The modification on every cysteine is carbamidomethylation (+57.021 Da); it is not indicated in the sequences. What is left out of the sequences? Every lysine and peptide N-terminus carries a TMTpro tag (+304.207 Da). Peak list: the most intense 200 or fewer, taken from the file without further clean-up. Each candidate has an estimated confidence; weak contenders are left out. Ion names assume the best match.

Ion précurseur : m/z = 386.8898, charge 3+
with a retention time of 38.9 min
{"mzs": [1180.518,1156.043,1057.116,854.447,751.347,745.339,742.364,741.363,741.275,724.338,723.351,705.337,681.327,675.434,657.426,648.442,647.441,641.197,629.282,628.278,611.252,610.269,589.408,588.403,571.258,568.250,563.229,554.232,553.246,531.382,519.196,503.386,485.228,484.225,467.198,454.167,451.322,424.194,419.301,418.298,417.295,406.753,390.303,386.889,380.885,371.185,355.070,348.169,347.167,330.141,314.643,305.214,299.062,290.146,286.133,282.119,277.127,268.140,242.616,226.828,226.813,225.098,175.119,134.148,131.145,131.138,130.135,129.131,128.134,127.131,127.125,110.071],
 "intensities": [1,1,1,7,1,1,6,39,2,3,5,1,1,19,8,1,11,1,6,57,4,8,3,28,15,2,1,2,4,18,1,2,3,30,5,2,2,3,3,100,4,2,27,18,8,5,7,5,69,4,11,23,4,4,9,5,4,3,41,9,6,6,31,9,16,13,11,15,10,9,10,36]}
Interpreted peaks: 175.119 [y1 +R], 290.146 [y2 +D], 347.167 [y3 +G], 484.225 [y4 +H], 242.616 [y4 2+], 571.258 [y5 +S], 286.133 [y5 2+], 628.278 [y6 +G], 314.643 [y6 2+], 741.363 [y7 +L], 371.185 [y7 2+], 418.298 [b1 +L], 531.382 [b2 +L], 588.403 [b3 +G], 675.434 [b4 +S], 406.753 [b5 2+ +H], 330.141 [y3-NH3], 467.198 [y4-NH3], 553.246 [y5-H2O], 554.232 [y5-NH3], 277.127 [y5-H2O 2+], 610.269 [y6-H2O], 611.252 [y6-NH3], 723.351 [y7-H2O], 724.338 [y7-NH3], 657.426 [b4-H2O], 390.303 [a1], 503.386 [a2], 647.441 [a4], 380.885 [p-H2O 3+], 386.889 [p 3+], 225.098 [internal SH], 282.119 [internal GSH], 110.071 [immonium H], 305.214 [intact tag], 127.125 [reporter ion], 127.131 [reporter ion], 128.134 [reporter ion], 129.131 [reporter ion], 130.135 [reporter ion], 131.138 [reporter ion], 131.145 [reporter ion], 134.148 [reporter ion], 348.169 [y3 13C], 419.301 [b1 13C], 485.228 [y4 13C], 589.408 [b3 13C], 629.282 [y6 13C], 648.442 [a4 13C], 742.364 [y7 13C]
First choice: LLGSHGDR, probability 99%
Mods: only the fixed ones
Molecular formula: C43[13C]7H84N14[15N]2O15
Monoisotopic mass: 1157.6478 Da
Precursor mass error: -0.2 ppm
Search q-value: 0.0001
From protein: Hydrolase, alpha/beta fold family (Bd2417, Q6MKH5)
Protein's organism: Bdellovibrio bacteriovorus

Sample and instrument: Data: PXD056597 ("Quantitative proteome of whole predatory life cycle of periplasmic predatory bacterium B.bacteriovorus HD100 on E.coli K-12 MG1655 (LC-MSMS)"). The sample derives from Bdellovibrio bacteriovorus HD100. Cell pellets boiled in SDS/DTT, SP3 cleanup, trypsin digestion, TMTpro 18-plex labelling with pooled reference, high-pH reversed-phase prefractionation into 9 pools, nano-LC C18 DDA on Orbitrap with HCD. Experimental condition: strain: HD100 and K-12 MG1655; material: cell pellet; genotype: wild type; medium: Ca/HEPES buffer. Digestion enzyme: trypsin. The instrument in this experiment was Orbitrap Fusion Lumos.